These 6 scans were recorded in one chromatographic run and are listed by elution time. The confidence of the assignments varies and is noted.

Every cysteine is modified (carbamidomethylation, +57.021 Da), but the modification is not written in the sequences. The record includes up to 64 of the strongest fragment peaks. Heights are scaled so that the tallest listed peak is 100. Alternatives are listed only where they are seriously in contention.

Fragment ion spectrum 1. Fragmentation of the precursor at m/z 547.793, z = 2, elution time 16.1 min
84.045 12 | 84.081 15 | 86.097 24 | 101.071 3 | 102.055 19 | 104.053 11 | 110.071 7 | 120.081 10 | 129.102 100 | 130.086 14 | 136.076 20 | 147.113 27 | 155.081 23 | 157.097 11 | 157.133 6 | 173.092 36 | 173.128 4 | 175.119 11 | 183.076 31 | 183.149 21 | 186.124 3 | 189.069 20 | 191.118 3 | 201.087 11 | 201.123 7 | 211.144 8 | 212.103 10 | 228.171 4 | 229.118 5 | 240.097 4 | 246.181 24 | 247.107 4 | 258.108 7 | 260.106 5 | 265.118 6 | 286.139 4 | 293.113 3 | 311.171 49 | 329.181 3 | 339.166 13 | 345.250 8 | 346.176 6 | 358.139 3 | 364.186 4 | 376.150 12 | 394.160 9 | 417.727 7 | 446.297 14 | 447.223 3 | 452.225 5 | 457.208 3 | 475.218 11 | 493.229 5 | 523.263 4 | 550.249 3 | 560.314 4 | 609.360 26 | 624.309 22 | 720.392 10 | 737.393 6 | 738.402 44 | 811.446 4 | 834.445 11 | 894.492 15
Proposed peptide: unassigned
Precursor neutral mass: 1093.571 Da
Some peaks fit a peptide that may have been co-isolated: MGAPITAYNR, 2+, precursor 547.28. Ions: y1 at 175.119; b2 at 189.069; b3 at 260.106; y3 at 452.225; y4 at 523.263; y5 at 624.309; y6 at 737.393; y7 at 834.445

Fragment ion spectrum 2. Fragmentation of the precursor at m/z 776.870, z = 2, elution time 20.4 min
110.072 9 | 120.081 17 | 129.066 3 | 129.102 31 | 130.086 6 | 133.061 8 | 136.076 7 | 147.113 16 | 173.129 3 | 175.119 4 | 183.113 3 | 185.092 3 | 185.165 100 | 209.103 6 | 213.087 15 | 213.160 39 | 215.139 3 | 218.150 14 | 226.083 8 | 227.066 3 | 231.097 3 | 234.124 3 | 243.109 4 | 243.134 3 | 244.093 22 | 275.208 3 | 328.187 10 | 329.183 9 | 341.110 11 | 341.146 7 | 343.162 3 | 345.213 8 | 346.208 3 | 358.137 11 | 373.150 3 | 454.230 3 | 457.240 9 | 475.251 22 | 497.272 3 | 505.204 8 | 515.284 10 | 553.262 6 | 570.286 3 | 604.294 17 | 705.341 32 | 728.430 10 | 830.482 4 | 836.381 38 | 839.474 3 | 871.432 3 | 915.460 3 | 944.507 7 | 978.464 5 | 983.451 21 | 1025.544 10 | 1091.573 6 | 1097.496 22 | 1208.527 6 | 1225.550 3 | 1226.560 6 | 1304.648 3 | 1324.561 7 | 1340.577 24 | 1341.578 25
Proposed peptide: unidentified
Precursor neutral mass: 1551.725 Da

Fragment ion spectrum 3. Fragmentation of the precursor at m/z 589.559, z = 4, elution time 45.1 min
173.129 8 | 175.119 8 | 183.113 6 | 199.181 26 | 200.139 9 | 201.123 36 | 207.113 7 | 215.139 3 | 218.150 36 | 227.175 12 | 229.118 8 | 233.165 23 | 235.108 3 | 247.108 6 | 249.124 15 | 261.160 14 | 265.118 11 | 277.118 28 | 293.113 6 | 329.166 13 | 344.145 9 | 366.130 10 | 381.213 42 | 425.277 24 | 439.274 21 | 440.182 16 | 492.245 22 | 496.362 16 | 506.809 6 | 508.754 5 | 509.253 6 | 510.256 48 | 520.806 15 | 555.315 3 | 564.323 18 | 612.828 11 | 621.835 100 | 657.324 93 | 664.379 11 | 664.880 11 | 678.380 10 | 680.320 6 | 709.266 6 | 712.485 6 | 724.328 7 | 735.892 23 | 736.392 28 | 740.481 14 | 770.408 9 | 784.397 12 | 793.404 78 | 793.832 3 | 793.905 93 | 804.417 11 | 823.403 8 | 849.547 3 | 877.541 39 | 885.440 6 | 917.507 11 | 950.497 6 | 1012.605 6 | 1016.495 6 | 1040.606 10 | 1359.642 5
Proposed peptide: not identified
Precursor neutral mass: 2354.207 Da

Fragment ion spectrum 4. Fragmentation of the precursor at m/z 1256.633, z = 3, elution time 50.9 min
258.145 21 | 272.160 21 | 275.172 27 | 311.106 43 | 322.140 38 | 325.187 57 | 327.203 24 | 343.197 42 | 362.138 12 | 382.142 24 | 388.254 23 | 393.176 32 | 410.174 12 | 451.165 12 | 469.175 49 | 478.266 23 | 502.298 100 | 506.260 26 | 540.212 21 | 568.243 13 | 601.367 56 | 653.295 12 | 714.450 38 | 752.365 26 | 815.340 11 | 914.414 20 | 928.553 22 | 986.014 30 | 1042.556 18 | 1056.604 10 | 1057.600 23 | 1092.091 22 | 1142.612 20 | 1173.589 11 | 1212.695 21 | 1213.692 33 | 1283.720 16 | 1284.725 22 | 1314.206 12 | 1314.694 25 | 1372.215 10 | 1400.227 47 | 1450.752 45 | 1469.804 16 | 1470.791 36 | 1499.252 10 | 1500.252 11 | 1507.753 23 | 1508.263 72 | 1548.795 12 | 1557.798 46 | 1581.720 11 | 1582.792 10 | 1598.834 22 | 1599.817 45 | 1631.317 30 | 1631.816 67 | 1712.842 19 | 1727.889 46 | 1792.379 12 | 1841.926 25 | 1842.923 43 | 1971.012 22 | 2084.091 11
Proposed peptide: AISAYMVDTGDTELTVLKSGAEGSSEVENVIVNLQK - fairly high, 90%
Mods: none; Molecular formula: C161H267N41O60S; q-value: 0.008; Precursor neutral mass: 3766.877 Da
Fragment ions: y2 +QK at 275.172; y3 +L at 388.254; y4 +N at 502.298; y5 +V at 601.367; y6 +I at 714.450; y9 +ENV at 1056.604; y11 +EV at 1284.725; y31^2 at 1631.816; y34^2 +SAY at 1792.379; b3 +AIS at 272.160; b4 +A at 343.197; b5 +Y at 506.260; y2-NH3 at 258.145; y18-H2O at 1841.926; y18-NH3 at 1842.923; y19-NH3 at 1971.012; y19-NH3^2 at 986.014; y20-NH3 at 2084.091; y20-NH3^2 at 1042.556; y21-NH3^2 at 1092.091; y22-NH3^2 at 1142.612; y27-NH3^2 at 1400.227; y28-NH3^2 at 1450.752; y29-H2O^2 at 1507.753; y29-NH3^2 at 1508.263; y30-NH3^2 at 1557.798; b4-H2O at 325.187; a5 at 478.266; internal SAY at 322.140; internal NVI at 327.203

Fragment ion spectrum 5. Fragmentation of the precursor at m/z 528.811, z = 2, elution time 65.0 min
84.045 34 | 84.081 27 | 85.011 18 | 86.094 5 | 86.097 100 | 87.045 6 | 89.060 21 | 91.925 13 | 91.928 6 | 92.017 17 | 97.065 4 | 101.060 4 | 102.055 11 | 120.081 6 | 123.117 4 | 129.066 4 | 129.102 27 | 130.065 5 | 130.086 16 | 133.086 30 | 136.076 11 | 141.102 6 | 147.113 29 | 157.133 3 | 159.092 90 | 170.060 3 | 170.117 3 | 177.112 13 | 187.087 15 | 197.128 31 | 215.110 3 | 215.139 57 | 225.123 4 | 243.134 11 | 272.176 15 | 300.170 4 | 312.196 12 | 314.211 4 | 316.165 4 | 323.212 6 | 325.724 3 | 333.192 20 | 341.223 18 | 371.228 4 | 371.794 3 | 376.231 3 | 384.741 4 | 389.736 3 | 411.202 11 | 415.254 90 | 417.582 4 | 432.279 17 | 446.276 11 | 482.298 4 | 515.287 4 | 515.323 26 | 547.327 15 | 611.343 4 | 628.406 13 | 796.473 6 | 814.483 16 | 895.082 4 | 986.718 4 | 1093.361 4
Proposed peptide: no reliable match
Precursor neutral mass: 1055.607 Da

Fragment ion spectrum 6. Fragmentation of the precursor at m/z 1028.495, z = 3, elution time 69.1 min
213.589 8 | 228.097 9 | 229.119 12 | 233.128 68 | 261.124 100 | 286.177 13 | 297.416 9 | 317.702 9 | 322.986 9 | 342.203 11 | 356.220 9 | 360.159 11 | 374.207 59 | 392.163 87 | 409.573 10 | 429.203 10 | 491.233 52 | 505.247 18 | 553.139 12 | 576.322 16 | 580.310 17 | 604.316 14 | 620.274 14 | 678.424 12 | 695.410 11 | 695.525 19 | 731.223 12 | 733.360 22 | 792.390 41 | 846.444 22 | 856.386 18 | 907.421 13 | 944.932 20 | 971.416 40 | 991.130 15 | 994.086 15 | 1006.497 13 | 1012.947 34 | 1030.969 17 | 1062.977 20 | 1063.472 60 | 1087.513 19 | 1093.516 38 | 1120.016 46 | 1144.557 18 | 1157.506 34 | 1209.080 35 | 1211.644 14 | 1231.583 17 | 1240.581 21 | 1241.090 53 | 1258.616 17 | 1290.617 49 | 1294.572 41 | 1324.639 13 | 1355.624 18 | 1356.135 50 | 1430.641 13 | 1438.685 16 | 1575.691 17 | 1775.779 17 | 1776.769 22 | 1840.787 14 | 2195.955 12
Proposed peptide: LPYMVELLTALAESEEHSVDM[Oxidation]EYLER - fairly high, 90%
Mods: oxidation on M21; Molecular formula: C135H211N31O47S2; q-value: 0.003; Precursor neutral mass: 3082.463 Da
Fragment ions: y4 at 580.310; y6 +M[Oxidation]E at 856.386; y7 +D at 971.416; y9 +SV at 1157.506; y10 +H at 1294.572; y18^2 at 1062.977; y21^2 +ELL at 1240.581; y23^2 +MV at 1355.624; b3 +LPY at 374.207; b4 +M at 505.247; b5 +V at 604.316; b6 +E at 733.360; b7 +L at 846.444; y6-CH4SO at 792.390; y7-CH4SO at 907.421; y9-CH4SO at 1093.516; y13-CH4SO at 1575.691; y15-CH4SO at 1775.779; y18-CH4SO^2 at 1030.969; y21-H2O^2 at 1231.583; a5 at 576.322; internal LTA at 286.177; internal VEL at 342.203; internal ELL at 356.220; internal MVE at 360.159; internal PYM at 392.163; internal PYMV at 491.233; internal PYMVE at 620.274; y21^2 M+1 at 1241.090; y23^2 M+1 at 1356.135; y15-CH4SO M+1 at 1776.769

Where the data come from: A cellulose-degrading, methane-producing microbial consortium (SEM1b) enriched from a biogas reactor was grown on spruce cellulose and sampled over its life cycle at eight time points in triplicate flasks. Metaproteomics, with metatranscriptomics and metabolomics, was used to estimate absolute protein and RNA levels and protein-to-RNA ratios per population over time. The sample: organism: SEM1b microbial consortium (Ruminiclostridium thermocellum, Coprothermobacter proteolyticus, Methanothermobacter thermautotrophicus and others); material: cells from culture; medium: spruce cellulose medium; time: 13 h. Protease: trypsin. Spectra were recorded on Q Exactive using HCD fragmentation.